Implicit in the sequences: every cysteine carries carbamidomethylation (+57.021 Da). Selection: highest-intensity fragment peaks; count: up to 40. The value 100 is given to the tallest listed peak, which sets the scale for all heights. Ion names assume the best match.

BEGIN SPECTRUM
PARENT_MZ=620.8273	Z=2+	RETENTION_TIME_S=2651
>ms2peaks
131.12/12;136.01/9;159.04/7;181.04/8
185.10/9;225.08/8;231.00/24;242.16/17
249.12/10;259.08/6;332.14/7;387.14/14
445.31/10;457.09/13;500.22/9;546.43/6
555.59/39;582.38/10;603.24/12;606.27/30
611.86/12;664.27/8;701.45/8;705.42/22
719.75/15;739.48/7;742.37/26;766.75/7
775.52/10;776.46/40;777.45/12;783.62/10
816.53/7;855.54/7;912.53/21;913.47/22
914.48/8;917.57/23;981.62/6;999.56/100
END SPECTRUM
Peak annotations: 185.10 = y1+, 225.08 = b2-NH3+, 242.16 = b2+, 332.14 = y2+, 445.31 = y3+, 457.09 = y7++, 500.22 = y8++, 555.59 = y9-H2O++, 582.38 = y4+, 611.86 = precursor-H2O++, 742.37 = y5+, 855.54 = y6+, 912.53 = y7+, 981.62 = y8-H2O+, 999.56 = y8+
Best hit: LQSGICHLFR[Label:13C(6)15N(4)] (0.99)
Calculated mass: 1239.6422 Da
Intensity explained: 47%
Bonds covered: 8 of 9
Protein: Aspartate--tRNA ligase, cytoplasmic (DARS1, P14868)
Residues: 198-207
Organism: Homo sapiens
Order not shown by the fragments: L1-Q2

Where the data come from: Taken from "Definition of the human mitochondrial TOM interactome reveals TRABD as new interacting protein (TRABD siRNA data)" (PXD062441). Derived from Homo sapiens. Sample conditions: strain: HEK293 Flp-In T-REx; material: whole cell lysate; medium: SILAC DMEM high glucose with 10% dialyzed FBS; time: 72 h after siRNA transfection; silac mix: TRABD siRNA versus non-targeting siRNA. Peptides were generated by digestion with trypsin. MS/MS on Orbitrap Ascend, fragmentation by HCD. MS2 resolution: low (0.5 m/z tolerance).